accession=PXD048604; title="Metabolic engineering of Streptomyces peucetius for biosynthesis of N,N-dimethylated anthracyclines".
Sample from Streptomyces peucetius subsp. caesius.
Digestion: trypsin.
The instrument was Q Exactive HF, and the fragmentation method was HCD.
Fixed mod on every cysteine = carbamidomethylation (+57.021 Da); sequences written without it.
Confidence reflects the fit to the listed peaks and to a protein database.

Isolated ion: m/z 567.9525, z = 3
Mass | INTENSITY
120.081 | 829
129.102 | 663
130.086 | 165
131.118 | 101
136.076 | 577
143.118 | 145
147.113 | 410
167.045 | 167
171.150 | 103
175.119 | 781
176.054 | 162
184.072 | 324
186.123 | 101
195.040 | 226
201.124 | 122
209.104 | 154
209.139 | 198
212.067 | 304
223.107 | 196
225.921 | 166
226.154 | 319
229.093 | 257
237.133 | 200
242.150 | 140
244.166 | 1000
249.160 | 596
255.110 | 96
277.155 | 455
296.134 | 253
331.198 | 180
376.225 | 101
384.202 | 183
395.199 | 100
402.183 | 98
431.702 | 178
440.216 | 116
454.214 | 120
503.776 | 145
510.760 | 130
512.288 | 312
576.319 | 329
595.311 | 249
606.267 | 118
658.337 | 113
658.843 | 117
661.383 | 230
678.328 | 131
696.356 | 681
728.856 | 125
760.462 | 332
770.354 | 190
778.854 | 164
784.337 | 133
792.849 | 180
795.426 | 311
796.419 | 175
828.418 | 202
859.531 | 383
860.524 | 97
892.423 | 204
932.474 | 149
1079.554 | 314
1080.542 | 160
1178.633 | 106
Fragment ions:
120.081	Imm-F
129.102	y1-18
130.086	y1-17
136.076	Imm-Y
147.113	y1
212.067	b2-17
226.154	y2-18
229.093	b2
244.166	y2
296.134	int(SAH)
331.198	y3
384.202	int(HVF)
454.214	b8^2
595.311	y5
606.267	b6-17
658.337	y11^2
658.843	y11^2+i
696.356	y6
728.856	y13-17^2
770.354	b7
795.426	y7
932.474	y8
1079.554	y9
1178.633	y10
Call: NNSAHVFHVTYTSPK (confidence 99%)
Chemical formula: C76H112N22O23; Precursor mass error: +5.0 ppm; Backbone bonds with an ion: 11 of 14; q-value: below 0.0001; Residues the ladder does not order: S3-A4, Y11-T12